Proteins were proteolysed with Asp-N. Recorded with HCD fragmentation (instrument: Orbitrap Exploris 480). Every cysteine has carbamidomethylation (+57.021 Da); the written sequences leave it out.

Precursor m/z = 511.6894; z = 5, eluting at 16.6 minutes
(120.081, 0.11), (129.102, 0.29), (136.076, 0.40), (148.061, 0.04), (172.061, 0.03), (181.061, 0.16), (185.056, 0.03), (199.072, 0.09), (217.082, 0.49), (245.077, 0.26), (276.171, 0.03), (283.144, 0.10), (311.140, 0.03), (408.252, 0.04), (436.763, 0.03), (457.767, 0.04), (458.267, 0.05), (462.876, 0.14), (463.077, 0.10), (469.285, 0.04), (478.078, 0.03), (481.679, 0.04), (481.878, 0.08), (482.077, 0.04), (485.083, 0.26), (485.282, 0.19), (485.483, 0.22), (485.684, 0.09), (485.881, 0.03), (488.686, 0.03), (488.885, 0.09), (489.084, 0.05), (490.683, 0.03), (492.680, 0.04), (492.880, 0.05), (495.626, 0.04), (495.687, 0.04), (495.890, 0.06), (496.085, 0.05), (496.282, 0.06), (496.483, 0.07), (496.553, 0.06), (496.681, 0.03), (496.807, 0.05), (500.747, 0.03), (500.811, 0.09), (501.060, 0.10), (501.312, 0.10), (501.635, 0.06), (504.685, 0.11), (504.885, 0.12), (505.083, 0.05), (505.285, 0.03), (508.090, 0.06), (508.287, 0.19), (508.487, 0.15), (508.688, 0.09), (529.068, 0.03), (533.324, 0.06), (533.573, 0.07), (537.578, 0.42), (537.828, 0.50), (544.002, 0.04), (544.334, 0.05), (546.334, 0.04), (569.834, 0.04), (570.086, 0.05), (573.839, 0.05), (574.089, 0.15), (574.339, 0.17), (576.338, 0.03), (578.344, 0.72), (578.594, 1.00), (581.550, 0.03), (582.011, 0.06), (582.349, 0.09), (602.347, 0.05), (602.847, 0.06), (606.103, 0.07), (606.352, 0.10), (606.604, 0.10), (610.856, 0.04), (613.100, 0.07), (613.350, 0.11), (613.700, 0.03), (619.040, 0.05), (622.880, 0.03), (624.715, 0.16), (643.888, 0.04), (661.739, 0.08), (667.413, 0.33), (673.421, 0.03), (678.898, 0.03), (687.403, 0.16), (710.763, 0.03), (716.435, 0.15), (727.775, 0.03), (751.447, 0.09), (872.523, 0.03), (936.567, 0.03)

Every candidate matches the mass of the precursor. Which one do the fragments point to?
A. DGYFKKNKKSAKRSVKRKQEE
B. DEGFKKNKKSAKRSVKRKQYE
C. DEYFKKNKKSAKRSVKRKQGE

Answer C: DEYFKKNKKSAKRSVKRKQGE. b and y ions matched: 1 for A, 2 for B and 12 for C.

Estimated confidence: very strong
Peak identities: 148.061 -> y1 | 643.888 -> y11²⁺ | 687.403 -> y12²⁺ | 751.447 -> y13²⁺ | 544.002 -> y14³⁺ | 872.523 -> y15²⁺ | 582.011 -> y15³⁺ | 936.567 -> y16²⁺ | 624.715 -> y16³⁺ | 667.413 -> y17³⁺ | 716.435 -> y18³⁺ | 462.876 -> y19⁵⁺ | 488.686 -> y20⁵⁺ | 245.077 -> b2 | 217.082 -> a2 | 508.090 -> precursor-H2O⁵⁺ | 508.287 -> precursor-NH3⁵⁺ | 120.081 -> F immonium | 136.076 -> Y immonium | 463.077 -> y19⁵⁺ isotope | 508.487 -> precursor-NH3⁵⁺ isotope | 508.688 -> precursor-NH3⁵⁺ 2nd isotope | 544.334 -> y14³⁺ isotope | 582.349 -> y15³⁺ isotope